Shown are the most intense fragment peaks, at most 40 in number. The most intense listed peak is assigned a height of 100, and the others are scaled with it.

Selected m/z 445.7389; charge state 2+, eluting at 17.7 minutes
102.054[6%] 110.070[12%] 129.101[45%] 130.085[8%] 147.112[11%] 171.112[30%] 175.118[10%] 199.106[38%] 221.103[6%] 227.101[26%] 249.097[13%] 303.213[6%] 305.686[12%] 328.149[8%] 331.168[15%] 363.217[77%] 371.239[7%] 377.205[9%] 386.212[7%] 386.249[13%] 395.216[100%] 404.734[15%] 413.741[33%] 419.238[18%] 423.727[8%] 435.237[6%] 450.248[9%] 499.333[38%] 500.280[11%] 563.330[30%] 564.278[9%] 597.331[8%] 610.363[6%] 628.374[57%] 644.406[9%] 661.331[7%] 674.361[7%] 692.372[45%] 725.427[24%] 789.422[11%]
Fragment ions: 147.112 y1, 303.213 y2, 450.248 y3, 563.330 y4, 692.372 y5, 789.422 y6, 395.216 y6(2+), 199.106 b2, 328.149 b3, 129.101 y1-H2O, 130.085 y1-NH3, 386.249 y3-CH4SO, 499.333 y4-CH4SO, 628.374 y5-CH4SO, 674.361 y5-H2O, 725.427 y6-CH4SO, 363.217 y6-CH4SO(2+), 386.212 y6-H2O(2+), 171.112 a2, 413.741 prec-CH4SO(2+), 102.054 Imm-E
Candidate: TPELM(ox)RK
Estimated confidence: very strong
Runners-up: none close
Formula: C37H67N11O12S
Calculated mass: 889.4691 Da
Share of listed intensity explained: 74%
Bonds covered: 6 of 6
Species: Flavobacterium johnsoniae
Precursor neutral mass: 889.463 Da

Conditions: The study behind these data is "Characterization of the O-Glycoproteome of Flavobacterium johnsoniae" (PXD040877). The analysed material came from Flavobacterium johnsoniae UW101. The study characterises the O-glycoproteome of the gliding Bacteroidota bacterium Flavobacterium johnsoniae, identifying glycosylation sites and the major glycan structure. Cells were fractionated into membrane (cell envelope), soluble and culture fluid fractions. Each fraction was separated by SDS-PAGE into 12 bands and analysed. Sample details: strain: UW101; material: soluble fraction; extract: SDS-PAGE gel bands, trypsin digest. Protein digestion was performed with trypsin. These spectra were measured on Orbitrap Fusion Lumos.